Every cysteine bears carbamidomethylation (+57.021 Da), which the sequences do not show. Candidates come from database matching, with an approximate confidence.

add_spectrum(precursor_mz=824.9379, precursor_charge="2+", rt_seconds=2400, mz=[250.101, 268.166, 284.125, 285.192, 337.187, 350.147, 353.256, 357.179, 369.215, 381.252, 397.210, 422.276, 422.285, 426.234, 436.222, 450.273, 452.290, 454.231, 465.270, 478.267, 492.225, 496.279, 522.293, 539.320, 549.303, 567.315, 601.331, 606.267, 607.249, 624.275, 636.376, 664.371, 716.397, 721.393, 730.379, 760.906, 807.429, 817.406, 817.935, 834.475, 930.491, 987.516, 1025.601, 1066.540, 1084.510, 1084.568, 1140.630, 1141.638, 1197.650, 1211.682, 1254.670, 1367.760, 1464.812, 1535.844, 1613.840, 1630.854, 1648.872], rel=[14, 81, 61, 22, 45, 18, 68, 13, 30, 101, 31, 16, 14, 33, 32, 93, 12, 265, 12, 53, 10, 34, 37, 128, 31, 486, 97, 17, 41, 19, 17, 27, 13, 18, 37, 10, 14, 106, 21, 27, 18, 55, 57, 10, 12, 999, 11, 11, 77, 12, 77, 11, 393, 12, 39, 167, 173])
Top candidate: QHTAADPVLDAILER
Assignment confidence: 90%
Elemental formula: C71H117N21O24 | Theoretical neutral mass: 1647.8580 Da | Backbone bonds with an ion: 4 of 14 | Source protein: Corrinoid adenosyltransferase (CCNA_00766, A0A0H3C685) | Residues: 50-64 | Organism: Caulobacter vibrioides | Residues whose order the peaks leave open: H2-A5, P7-L9, D10-R15
Marked peaks: precursor at 1648.872; y(9) at 1025.601; b(6)-NH3 at 607.249; b(6) at 624.275; b(3)-NH3 at 350.147; b(6)-H2O at 606.267; y(6) at 716.397; y(10) at 1140.630; y(10) iso1 at 1141.638; y(14)²⁺ at 760.906; b(5)-NH3 at 492.225
Likely co-fragmented peptide: DAPIGLPGLSEPETVR, charge 2, m/z 825.94; its peaks: b(3) at 284.125; b(4) at 397.210; b(5) at 454.231; b(6) at 567.315; y(5) at 601.331; b(7) at 664.371; b(8) at 721.393; y(6) at 730.379; y(7) at 817.406; b(9) at 834.475; y(8) at 930.491; y(9) at 987.516; y(10) at 1084.568; y(11) at 1197.650; y(12) at 1254.670; y(13) at 1367.760; y(14) at 1464.812; y(15) at 1535.844

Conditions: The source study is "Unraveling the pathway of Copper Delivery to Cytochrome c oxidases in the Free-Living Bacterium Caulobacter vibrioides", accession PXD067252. This one is from Caulobacter vibrioides NA1000. Experimental condition: strain: NA1000; material: whole cells. Enzymatic digestion was performed using trypsin. MS/MS acquired on timsTOF Pro.